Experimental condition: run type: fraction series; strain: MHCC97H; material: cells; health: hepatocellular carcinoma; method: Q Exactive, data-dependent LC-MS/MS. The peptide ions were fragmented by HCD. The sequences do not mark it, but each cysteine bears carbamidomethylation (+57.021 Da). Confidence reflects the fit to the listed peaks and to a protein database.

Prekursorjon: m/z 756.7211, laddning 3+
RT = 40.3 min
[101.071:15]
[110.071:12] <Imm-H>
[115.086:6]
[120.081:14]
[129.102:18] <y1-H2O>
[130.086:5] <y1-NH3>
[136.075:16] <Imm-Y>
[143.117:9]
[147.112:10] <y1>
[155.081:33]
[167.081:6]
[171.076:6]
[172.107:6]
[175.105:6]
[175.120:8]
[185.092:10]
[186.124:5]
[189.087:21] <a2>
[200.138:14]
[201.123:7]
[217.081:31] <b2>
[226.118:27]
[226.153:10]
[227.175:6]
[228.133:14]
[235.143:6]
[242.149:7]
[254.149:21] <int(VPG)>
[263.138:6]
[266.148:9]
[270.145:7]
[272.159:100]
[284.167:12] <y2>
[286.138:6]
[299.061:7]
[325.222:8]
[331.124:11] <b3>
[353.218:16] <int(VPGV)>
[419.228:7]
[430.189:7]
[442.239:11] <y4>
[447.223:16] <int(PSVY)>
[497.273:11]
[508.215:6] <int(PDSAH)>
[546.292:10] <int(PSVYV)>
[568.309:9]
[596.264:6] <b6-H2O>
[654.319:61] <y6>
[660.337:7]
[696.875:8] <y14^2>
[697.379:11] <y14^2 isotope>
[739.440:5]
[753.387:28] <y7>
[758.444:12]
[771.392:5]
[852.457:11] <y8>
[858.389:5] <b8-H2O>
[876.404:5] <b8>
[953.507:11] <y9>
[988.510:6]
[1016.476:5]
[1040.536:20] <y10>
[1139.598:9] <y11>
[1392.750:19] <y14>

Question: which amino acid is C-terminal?
The residue is lysine (K).

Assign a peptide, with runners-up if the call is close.
SENPSVYVPGVVSTVVPDSAHK (almost certain, 99%)